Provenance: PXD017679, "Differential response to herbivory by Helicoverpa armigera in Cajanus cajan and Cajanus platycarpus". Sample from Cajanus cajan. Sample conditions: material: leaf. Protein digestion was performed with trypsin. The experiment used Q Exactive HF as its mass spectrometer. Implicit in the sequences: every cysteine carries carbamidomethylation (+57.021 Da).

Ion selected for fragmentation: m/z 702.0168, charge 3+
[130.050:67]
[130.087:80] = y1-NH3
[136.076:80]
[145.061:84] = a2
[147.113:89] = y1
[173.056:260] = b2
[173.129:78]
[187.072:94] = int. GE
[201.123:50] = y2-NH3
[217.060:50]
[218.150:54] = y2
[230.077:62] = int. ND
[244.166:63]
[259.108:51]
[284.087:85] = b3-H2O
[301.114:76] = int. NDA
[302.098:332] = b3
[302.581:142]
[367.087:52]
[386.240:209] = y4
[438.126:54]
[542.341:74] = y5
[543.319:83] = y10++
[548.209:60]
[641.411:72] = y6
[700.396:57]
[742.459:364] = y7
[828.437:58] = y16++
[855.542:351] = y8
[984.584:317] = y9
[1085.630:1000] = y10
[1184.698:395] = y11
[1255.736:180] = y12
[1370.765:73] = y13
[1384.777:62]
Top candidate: DGEFGNNDAVTEITVRPAAK [99%]
Mods: none; Elemental formula: C89H142N26O33; Calculated mass: 2103.0233 Da; Share of listed intensity explained: 84%; Cleavages seen: 15 of 19; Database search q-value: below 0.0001; Source protein: Patellin-3 (KK1_029267, A0A151S2I8); Location: 370-389; Organism: Cajanus cajan; Order not shown by the fragments: D1-G2, G5-N7, P17-A18